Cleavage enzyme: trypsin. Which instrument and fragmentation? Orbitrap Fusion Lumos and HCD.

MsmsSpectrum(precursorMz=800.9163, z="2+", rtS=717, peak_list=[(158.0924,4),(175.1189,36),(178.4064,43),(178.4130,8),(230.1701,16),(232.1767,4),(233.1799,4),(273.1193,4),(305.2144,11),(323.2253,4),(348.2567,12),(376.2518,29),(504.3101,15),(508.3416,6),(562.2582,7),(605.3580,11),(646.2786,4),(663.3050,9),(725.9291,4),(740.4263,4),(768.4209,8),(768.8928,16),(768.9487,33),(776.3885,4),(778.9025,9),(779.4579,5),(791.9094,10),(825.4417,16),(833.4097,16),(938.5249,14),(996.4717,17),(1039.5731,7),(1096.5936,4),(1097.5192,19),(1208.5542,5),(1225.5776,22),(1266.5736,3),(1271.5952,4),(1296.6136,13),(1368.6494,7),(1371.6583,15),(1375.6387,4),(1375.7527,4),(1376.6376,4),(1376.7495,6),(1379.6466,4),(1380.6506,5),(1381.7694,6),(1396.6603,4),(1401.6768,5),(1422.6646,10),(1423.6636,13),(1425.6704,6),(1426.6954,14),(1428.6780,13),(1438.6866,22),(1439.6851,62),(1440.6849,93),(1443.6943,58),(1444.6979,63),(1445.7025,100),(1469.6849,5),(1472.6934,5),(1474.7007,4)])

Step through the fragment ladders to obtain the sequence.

Precursor record: m/z 800.9163 | charge 2+ | neutral mass 1599.818 Da.

y ladder, read from the C-terminal end, beginning with water plus a proton (19.018):
y1 175.1189: +156.1011 = R
y ion 562.2582: +387.1393 = a gap (residues unknown)
y ion 663.3050: +101.0468 = T
y ion 776.3885: +113.0835 = L/I
y ion 833.4097: +57.0212 = G
y ion 996.4717: +163.0620 = Y
y ion 1097.5192: +101.0475 = T
y ion 1225.5776: +128.0584 = Q
From the last y ion to the whole peptide (MH+): 375.25 = A with the terminal +304.21

Stepping through the b ions from the N-terminus, beginning from a proton (1.007):
b1 376.2518: +375.2445 = A with the terminal +304.21
b2 504.3101: +128.0583 = Q
b3 605.3580: +101.0479 = T
b4 768.4209: +163.0629 = Y
b5 825.4417: +57.0208 = G
b6 938.5249: +113.0832 = L/I
b7 1039.5731: +101.0482 = T
b8 1096.5936: +57.0205 = G

Between the cleavages of b 1096.5936 and y 175.1189, by the precursor mass: 330.12 = a gap (residues unknown)

Sequence with mass gaps: [TMTpro]-AQTYGLTG[330.12 Da]R. Any L could be I.

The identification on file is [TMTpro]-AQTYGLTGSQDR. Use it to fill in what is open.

SQD accounts for the 330.12 gap (calc. 330.118).
Peptide mass: 1599.818 Da (calculated).

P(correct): 99%
Fragment ions:
  158.0924 y1-17
  175.1189 y1
  273.1193 y2-17
  305.2144 cleaved tag
  348.2567 a1
  376.2518 b1
  504.3101 b2
  562.2582 y5
  605.3580 b3
  646.2786 y6-17
  663.3050 y6
  740.4263 a4
  768.4209 b4
  776.3885 y7
  791.9094 parent-18^2
  825.4417 b5
  833.4097 y8
  938.5249 b6
  996.4717 y9
  1039.5731 b7
  1096.5936 b8
  1097.5192 y10
  1208.5542 y11-17
  1225.5776 y11